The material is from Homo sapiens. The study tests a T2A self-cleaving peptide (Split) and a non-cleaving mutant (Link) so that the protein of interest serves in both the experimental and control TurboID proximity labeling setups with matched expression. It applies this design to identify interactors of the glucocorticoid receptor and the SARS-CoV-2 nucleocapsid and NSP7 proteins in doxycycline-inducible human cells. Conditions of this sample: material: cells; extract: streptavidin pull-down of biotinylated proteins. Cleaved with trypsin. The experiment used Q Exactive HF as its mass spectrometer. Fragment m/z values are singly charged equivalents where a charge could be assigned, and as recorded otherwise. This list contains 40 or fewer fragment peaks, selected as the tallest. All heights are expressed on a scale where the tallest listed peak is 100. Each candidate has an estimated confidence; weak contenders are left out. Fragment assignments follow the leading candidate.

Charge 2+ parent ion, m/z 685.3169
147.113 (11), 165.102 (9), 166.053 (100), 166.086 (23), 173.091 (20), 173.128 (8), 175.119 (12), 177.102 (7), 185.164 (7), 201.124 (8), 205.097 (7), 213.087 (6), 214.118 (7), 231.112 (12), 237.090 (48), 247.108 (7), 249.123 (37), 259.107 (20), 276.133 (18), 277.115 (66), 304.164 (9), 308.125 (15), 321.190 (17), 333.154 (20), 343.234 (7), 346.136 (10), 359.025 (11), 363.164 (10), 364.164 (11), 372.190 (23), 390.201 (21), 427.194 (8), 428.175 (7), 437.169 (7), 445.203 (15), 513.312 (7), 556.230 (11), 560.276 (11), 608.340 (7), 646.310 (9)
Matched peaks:
166.053 y1 +M[+15.9949]
237.090 y2 +A
308.125 y3 +A
437.169 y4 +E
277.115 b2 +EF
390.201 b3 +L
173.091 y2-CH4SO
259.107 b2-H2O
372.190 b3-H2O
249.123 a2
214.118 NV internal
346.136 SGSN internal
Possible identities:
1. EFLVSGSNVEAAM[+15.9949] 99%
PTMs: oxidation on M13
Molecular formula: C58H92N14O22S
Backbone bonds with an ion: 6 of 12
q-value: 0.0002
Protein match: Protein AHNAK2 (AHNAK2, Q8IVF2)
Organism: Homo sapiens
Observed mass: 1368.619 Da
Stretches of unproven order: E1-F2, V4-V9